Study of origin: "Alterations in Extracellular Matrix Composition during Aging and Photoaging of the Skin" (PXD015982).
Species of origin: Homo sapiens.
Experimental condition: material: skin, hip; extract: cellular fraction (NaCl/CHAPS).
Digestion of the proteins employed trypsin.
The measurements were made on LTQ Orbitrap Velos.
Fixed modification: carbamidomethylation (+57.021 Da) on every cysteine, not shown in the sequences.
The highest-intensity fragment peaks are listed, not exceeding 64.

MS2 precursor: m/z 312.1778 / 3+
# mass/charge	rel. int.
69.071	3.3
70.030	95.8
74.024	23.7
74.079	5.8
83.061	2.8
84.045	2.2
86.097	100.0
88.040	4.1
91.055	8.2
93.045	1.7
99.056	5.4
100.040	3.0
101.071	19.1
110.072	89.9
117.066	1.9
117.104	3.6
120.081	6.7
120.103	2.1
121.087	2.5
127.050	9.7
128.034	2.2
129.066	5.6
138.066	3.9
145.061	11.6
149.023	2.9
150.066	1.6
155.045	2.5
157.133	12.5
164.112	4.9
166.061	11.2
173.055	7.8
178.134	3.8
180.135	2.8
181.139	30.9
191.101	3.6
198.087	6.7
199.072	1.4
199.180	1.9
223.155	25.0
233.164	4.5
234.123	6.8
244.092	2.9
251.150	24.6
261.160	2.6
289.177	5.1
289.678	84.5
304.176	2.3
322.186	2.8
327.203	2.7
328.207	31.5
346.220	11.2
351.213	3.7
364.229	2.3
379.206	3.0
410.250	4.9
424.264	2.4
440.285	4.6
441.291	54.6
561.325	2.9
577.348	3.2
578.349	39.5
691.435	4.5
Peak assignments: 578.349 [y4] | 289.678 [y4²⁺] | 691.435 [y5] | 346.220 [y5²⁺] | 410.250 [y6²⁺] | 244.092 [b2] | 561.325 [y4-NH3] | 88.040 [a1] | 84.045 [imm. Q-NH3] | 86.097 [imm. L/I] | 101.071 [imm. Q]
Peptide call: DQIKKM(+15.99)R
Reliability: possible, 45%
Could also be: none found
Neutral mass: 933.512 Da